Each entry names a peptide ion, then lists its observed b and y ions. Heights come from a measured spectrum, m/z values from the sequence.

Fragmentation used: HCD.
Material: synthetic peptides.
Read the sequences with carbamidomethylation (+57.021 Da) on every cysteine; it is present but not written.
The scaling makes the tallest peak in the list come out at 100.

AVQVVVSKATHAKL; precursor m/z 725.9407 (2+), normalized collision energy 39
171.113	35	b2
260.197	20	y2
299.171	100	b3
331.234	7	y3
398.240	31	b4
428.256	2	y8^2
468.293	21	y4
497.308	9	b5
569.341	12	y5
640.378	10	y6
768.473	8	y7
855.505	23	y8
954.573	20	y9
1053.641	21	y10
1152.710	8	y11
1280.769	2	y12

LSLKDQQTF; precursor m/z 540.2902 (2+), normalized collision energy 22
166.086	44	y1
201.123	37	b2
267.134	73	y2
314.207	2	b3
395.193	6	y3
407.227	31	b7^2
440.232	16	y7^2
442.302	5	b4
457.751	100	b8^2
483.748	4	y8^2
557.329	6	b5
638.278	3	y5
685.388	10	b6
766.373	14	y6
813.446	47	b7
879.457	27	y7
914.494	22	b8
966.489	17	y8

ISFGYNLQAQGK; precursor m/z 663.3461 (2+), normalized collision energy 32
147.113	29	y1
201.123	51	b2
204.134	42	y2
332.193	25	y3
403.230	55	y4
405.213	6	b4
461.243	6	y8^2
531.289	32	y5
563.288	12	y10^2
606.804	10	y11^2
644.373	31	y6
682.320	4	b6
758.416	50	y7
921.479	34	y8
978.500	100	y9
1125.569	40	y10
1212.601	39	y11

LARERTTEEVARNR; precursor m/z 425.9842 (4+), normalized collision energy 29
175.119	18	y1
185.128	4	b2
258.654	4	y4^2
289.162	9	y2
308.188	66	y5^2
313.690	23	b5^2
341.230	2	b3
362.856	2	b9^3
364.214	4	b6^2
372.709	27	y6^2
411.222	52	y10^3
414.738	18	b7^2
437.230	12	y7^2
454.236	12	y11^3
470.272	9	b4
471.592	12	b12^3
479.259	41	b8^2
487.754	27	y8^2
506.269	2	y12^3
509.606	32	b13^3
538.278	27	y9^2
543.781	100	b9^2
593.315	18	b10^2
628.833	4	b11^2

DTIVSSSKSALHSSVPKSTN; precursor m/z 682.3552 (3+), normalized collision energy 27
133.061	30	y1
217.082	30	b2
330.166	40	b3
429.234	20	b4
478.743	20	y9^2
546.288	40	y5
613.822	20	b12^2
614.320	20	y12^2
657.338	20	b13^2
678.367	10	y13^2
765.400	30	y15^2
808.916	100	y16^2
819.421	30	y8
858.450	90	y17^2
905.457	10	b9
906.479	10	b18^2
1089.579	10	b11

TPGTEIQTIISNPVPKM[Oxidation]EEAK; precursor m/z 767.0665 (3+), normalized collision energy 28
147.113	9	y1
199.108	14	b2
218.150	20	y2
256.129	8	b3
347.193	2	y3
357.177	9	b4
424.713	21	y7^2
476.235	1	y4
486.219	12	b5
522.773	21	y9^2
579.795	8	y10^2
599.304	9	b6
623.311	16	y11^2
679.853	12	y12^2
727.362	18	b7
736.395	11	y13^2
751.365	2	y6
786.919	14	y14^2
828.410	22	b8
848.418	100	y7
850.948	20	y15^2
907.490	20	y16^2
941.494	34	b9
947.487	7	y8
972.011	12	y17^2
1022.535	8	y18^2
1041.525	7	b19^2
1044.539	35	y9
1051.046	20	y19^2
1054.578	12	b10
1158.582	6	y10
1245.614	13	y11
1255.653	9	b12
1358.698	4	y12
1451.774	2	b14

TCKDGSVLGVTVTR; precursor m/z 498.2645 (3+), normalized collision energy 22
175.119	1	y1
238.645	5	y4^2
262.086	3	b2
276.167	6	y2
288.179	6	y5^2
316.690	3	y6^2
373.232	18	y7^2
374.668	12	b7^2
375.235	15	y3
390.181	1	b3
431.210	20	b8^2
459.721	14	b9^2
476.283	62	y4
509.255	10	b10^2
559.779	6	b11^2
575.351	17	y5
609.313	1	b12^2
616.354	4	y12^2
632.373	100	y6
649.261	4	b6
696.369	1	y13^2
745.457	16	y7
748.329	39	b7
861.413	7	b8
918.435	14	b9
1017.503	2	b10

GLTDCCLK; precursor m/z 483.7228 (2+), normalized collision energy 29
147.113	11	y1
171.113	28	b2
260.197	4	y2
272.160	5	b3
348.146	2	y5^2
398.670	13	y6^2
420.228	9	y3
455.212	1	y7^2
580.258	39	y4
695.285	42	y5
796.333	100	y6

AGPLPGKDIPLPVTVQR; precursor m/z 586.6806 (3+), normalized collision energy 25
226.119	10	b3
303.178	1	y2
339.203	12	b4
350.211	75	y6^2
402.246	3	y3
425.245	4	b9^2
436.255	3	b5
455.279	9	y8^2
473.771	32	b10^2
503.294	18	y4
530.313	8	b11^2
578.840	3	b12^2
602.362	7	y5
699.415	100	y6
710.420	29	y13^2
736.399	5	b8
766.962	2	y14^2
812.499	5	y7
849.483	25	b9
909.552	10	y8
946.536	2	b10
1059.620	18	b11

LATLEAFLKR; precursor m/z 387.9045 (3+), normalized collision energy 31
175.119	25	y1
185.128	20	b2
208.653	1	y3^2
282.187	4	y4^2
286.176	3	b3
303.214	11	y2
317.705	8	y5^2
382.227	14	y6^2
416.298	15	y3
438.769	21	y7^2
489.293	20	y8^2
524.811	13	y9^2
563.366	32	y4
634.404	64	y5
763.446	100	y6
876.530	20	y7